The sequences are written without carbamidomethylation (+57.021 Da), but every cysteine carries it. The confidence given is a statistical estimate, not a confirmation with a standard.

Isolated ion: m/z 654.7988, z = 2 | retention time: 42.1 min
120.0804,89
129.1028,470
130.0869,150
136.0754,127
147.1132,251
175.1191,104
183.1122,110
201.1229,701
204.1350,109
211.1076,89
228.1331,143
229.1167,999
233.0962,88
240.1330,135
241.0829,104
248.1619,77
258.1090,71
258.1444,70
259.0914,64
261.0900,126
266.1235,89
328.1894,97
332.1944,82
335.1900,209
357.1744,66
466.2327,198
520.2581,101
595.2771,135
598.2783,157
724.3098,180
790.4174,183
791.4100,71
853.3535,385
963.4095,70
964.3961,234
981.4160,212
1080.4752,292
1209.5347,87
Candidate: VEVQEEEMSTK
Estimated probability: 90%
Other candidates: none
Modifications: none; Theoretical neutral mass: 1307.5915 Da; Mass error: -6.5 ppm; Share of listed intensity explained: 79%; Species: Rattus norvegicus; Stretches of unproven order: none
Matched peaks: 129.1028 -> y1-H2O, 130.0869 -> y1-NH3, 147.1132 -> y1, 201.1229 -> a2, 211.1076 -> b2-H2O, 228.1331 -> VQ internal, 229.1167 -> b2, 233.0962 -> EM-CO internal, 241.0829 -> EE-H2O internal, 248.1619 -> y2, 258.1090 -> QE internal, 259.0914 -> EE internal, 261.0900 -> EM internal, 328.1894 -> b3, 335.1900 -> y3, 357.1744 -> EVQ internal, 466.2327 -> y4, 595.2771 -> y5, 724.3098 -> y6, 853.3535 -> y7, 963.4095 -> y8-H2O, 964.3961 -> y8-NH3, 981.4160 -> y8, 1080.4752 -> y9, 1209.5347 -> y10

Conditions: Source species: Rattus norvegicus. Conditions of this sample: material: neonatal cardiomyocyte and sympathetic neuron co-culture cells; treatment: co-culture with sympathetic stellate neurons. Digest: trypsin. Spectra from Q Exactive.